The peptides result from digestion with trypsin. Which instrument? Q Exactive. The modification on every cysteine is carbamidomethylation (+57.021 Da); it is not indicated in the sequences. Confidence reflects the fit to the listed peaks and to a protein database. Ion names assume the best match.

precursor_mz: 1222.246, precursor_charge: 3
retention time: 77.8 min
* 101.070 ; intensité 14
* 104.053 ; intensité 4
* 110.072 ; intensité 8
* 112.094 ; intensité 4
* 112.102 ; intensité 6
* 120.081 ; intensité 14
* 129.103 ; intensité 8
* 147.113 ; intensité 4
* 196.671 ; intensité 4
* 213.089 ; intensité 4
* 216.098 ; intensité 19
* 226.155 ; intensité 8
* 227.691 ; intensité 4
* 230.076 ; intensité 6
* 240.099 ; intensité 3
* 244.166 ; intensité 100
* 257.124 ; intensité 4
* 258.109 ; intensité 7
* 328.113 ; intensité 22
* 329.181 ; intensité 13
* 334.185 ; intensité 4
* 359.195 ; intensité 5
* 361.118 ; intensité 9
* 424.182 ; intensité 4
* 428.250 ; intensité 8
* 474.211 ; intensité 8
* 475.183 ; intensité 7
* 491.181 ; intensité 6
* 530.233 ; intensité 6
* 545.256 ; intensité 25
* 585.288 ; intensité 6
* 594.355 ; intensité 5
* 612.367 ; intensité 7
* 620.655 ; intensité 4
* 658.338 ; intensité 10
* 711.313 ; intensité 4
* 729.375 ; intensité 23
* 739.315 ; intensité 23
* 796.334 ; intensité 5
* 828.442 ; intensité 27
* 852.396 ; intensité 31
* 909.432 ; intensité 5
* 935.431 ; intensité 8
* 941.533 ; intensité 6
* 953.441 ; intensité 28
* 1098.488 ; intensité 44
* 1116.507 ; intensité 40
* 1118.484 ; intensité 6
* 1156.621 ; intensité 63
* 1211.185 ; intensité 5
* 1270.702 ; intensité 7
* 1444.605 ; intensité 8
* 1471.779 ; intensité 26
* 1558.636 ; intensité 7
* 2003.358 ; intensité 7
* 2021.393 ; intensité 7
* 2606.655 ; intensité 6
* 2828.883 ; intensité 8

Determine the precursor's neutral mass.
From (m/z − 1.00728) × 3 we get 3663.716 Da.

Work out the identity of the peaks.
147.113 [y1] | 244.166 [y2] | 359.195 [y3] | 545.256 [y5] | 658.338 [y6] | 729.375 [y7] | 828.442 [y8] | 941.533 [y9] | 1156.621 [y11] | 1471.779 [y14] | 230.076 [b3] | 361.118 [b4] | 474.211 [b5] | 739.315 [b7] | 852.396 [b8] | 953.441 [b9] | 1116.507 [b10] | 129.103 [y1-H2O] | 226.155 [y2-H2O] | 935.431 [b9-H2O] | 1098.488 [b10-H2O] | 216.098 [SQ internal] | 240.099 [QE-H2O internal] | 257.124 [QQ internal] | 258.109 [QE internal] | 328.113 [PDD internal] | 329.181 [ISQ internal] | 428.250 [SQIV internal] | 475.183 [PDDF internal] | 101.070 [immonium Q] | 104.053 [immonium M] | 110.072 [immonium H] | 120.081 [immonium F]

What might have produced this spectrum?
  DGGMIQHITYPDDFMSQQETTISQIVALADDPK (confidence 99%)

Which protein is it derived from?
Lipoprotein (TPE_2481, S6A1W7, Treponema pedis), residues 71 to 103.

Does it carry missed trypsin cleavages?
Missed cleavages: none.

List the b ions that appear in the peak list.
b3, b4, b5, b7, b8, b9 and b10.